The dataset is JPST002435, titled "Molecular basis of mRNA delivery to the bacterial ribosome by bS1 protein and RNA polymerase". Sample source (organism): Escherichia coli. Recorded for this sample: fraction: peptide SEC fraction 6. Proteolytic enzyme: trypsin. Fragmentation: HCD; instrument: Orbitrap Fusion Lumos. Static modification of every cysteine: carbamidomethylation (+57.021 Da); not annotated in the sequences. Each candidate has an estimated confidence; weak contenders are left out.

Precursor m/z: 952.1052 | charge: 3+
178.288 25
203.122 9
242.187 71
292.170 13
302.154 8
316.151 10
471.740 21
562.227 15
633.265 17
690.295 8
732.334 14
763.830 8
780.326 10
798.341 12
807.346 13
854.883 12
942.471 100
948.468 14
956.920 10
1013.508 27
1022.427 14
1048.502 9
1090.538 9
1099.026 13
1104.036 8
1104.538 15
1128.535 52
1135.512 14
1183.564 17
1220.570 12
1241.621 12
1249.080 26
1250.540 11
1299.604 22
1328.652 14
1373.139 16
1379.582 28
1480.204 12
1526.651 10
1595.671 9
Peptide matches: {"VMAADYENQLDEFSLDAPIVAHENY": "99%"}
Mods: none
Molecular formula: C126H184N30O44S
Calculated mass: 2853.2803 Da
Precursor error: +4.7 ppm
Share of listed intensity explained: 53%
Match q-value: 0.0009
Precursor neutral mass: 2853.294 Da
Residues the ladder does not order: V1-A3, A4-E7, N8-Q9, P18-I19, H22-Y25
Peak assignments: 203.122 a2, 302.154 b3, 316.151 int SLD, 471.740 y8²⁺, 562.227 y4, 633.265 y5, 732.334 y6, 780.326 b7, 942.471 y8, 1013.508 y9, 1022.427 b9, 1128.535 y10, 1135.512 b10, 1241.621 y11, 1250.540 b11, 1328.652 y12, 1379.582 b12, 1526.651 b13, 1595.671 b14-H2O